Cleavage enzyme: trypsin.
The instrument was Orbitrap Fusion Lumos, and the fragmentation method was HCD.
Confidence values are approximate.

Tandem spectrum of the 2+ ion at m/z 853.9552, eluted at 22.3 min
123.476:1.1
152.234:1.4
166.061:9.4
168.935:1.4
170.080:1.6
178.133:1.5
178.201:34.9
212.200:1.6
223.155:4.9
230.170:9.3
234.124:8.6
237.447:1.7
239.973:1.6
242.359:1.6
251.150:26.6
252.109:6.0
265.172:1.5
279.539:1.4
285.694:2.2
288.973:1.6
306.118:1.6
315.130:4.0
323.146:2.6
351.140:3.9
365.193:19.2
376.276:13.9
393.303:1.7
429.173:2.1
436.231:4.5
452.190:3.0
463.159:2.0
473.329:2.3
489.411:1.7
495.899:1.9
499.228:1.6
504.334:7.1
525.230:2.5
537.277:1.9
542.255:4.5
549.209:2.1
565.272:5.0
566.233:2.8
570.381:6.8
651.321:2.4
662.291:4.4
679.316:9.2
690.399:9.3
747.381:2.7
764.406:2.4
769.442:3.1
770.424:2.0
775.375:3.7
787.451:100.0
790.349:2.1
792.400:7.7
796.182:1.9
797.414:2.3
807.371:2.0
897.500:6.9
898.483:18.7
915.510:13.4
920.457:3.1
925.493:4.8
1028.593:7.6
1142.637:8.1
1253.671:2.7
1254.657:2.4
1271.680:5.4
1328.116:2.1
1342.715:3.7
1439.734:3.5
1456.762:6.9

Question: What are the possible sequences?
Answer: IHNAENIQPGEQK(tmt) - 99%

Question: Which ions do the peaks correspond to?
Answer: y5 = 787.451 | b2 = 251.150 | b3 = 365.193 | y6-17 = 898.483 | y1 = 376.276 | y6 = 915.510 | y4 = 690.399 | tag ion = 230.170 | b6 = 679.316 | y8 = 1142.637 | b7 = 792.400 | y7 = 1028.593 | y2 = 504.334 | y11 = 1456.762 | y6-18 = 897.500 | internal HN = 252.109 | y9 = 1271.680 | b5 = 565.272 | a2 = 223.155 | b4 = 436.231 | b6-17 = 662.291 | internal NAE = 315.130 | y10 = 1342.715 | b7-17 = 775.375 | y11-17 = 1439.734 | b8 = 920.457 | y5-18 = 769.442 | internal HNAE = 452.190 | y9-18 = 1253.671 | internal HNA = 323.146 | a6 = 651.321 | a7 = 764.406 | y9-17 = 1254.657 | y12(2+) = 797.414 | internal NAEN = 429.173 | y5-17 = 770.424 | a5 = 537.277

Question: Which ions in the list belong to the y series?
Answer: y1, y2, y4, y5, y6, y7, y8, y9, y10, y11 and y12.

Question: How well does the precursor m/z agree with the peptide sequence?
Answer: +0.5 ppm, based on a calculated m/z of 853.9548.

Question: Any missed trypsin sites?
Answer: No, none.

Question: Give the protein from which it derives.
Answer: Eukaryotic translation initiation factor 4 gamma 1 (Eif4g1, Q6NZJ6), residues 585 to 597.